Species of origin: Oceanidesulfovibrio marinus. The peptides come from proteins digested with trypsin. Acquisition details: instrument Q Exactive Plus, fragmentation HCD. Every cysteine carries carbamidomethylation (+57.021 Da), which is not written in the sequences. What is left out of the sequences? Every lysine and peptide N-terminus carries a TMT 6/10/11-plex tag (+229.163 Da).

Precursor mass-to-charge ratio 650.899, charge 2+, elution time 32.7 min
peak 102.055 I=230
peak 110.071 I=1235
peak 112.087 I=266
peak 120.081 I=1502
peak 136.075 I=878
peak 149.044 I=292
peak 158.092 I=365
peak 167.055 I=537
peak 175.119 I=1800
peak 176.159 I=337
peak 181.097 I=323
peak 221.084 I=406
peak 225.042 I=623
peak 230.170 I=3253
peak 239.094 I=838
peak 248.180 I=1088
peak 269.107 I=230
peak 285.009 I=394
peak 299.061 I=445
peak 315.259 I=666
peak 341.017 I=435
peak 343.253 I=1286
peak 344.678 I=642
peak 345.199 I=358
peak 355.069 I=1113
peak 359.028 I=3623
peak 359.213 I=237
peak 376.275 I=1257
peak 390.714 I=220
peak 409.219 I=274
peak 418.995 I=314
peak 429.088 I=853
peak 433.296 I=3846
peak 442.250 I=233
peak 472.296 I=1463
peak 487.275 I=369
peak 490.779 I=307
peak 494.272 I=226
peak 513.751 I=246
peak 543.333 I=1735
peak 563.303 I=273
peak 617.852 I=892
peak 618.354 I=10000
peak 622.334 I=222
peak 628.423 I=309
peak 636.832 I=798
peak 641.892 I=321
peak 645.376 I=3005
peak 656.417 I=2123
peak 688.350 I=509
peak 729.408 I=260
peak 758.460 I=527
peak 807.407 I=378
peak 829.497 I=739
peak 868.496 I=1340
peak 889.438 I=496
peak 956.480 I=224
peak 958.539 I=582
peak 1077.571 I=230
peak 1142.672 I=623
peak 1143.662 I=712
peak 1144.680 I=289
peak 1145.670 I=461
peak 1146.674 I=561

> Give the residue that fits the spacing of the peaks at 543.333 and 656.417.
Taking the difference yields 113.084, in agreement with leucine or isoleucine (L/I), residue mass 113.084.

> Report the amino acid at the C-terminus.
That is lysine (K).

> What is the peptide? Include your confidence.
IEALPDGK (0.99)

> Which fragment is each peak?
376.275 [y1], 433.296 [y2], 645.376 [y4], 758.460 [y5], 829.497 [y6], 958.539 [y7], 343.253 [b1], 472.296 [b2], 543.333 [b3], 656.417 [b4], 868.496 [b6], 315.259 [a1], 628.423 [a4], 641.892 [prec-H2O^2], 102.055 [Imm-E], 230.170 [tag ion]

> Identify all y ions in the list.
y1, y2, y4, y5, y6 and y7.

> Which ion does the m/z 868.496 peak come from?
The ion at m/z 868.496 is b6, corresponding to the first 6 residues (IEALPD), charge 1+.

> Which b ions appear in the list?
b1, b2, b3, b4 and b6.